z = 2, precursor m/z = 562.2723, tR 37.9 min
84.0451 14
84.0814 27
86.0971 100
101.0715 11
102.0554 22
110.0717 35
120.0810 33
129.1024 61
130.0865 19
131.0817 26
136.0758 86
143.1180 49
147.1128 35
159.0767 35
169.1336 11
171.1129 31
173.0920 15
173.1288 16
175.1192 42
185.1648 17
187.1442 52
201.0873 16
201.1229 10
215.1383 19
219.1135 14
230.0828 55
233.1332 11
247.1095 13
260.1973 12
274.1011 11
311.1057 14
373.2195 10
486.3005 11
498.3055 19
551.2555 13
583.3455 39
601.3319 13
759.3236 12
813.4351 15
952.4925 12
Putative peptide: YM(ox)ETPPELK [almost certain]
PTMs: oxidation on M2
Formula: C50H78N10O17S
Theoretical neutral mass: 1122.5267 Da
Mass error: +3.0 ppm
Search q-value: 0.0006
Protein's organism: Ectocarpus siliculosus
Observed mass: 1122.530 Da
Residues whose order the peaks leave open: Y1-M2, E3-T4, P5-E7
What each peak is:
84.0451 14 Imm-E-H2O
84.0814 27 Imm-K-NH3
86.0971 100 Imm-L/I
101.0715 11 ?
102.0554 22 Imm-E
110.0717 35 ?
120.0810 33 ?
129.1024 61 y1-H2O
130.0865 19 y1-NH3
131.0817 26 ?
136.0758 86 Imm-Y
143.1180 49 ?
147.1128 35 y1
159.0767 35 ?
169.1336 11 ?
171.1129 31 ?
173.0920 15 ?
173.1288 16 ?
175.1192 42 ?
185.1648 17 ?
187.1442 52 ?
201.0873 16 ?
201.1229 10 ?
215.1383 19 ?
219.1135 14 ?
230.0828 55 ?
233.1332 11 ?
247.1095 13 b2-CH4SO
260.1973 12 y2
274.1011 11 ?
311.1057 14 b2
373.2195 10 ?
486.3005 11 ?
498.3055 19 ?
551.2555 13 ?
583.3455 39 y5
601.3319 13 ?
759.3236 12 ?
813.4351 15 y7
952.4925 12 ?

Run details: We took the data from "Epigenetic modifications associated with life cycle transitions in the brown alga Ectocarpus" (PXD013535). Origin (species): Ectocarpus siliculosus. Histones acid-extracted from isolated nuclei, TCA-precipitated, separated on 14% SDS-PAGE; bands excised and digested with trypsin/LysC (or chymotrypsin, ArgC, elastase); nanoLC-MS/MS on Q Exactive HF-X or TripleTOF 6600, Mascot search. The sample: strain: Ec32; material: histones from isolated nuclei; extract: acid-extracted histones, SDS-PAGE gel band, protease digest. Protein cleavage by trypsin. Acquisition: HCD on Q Exactive HF-X.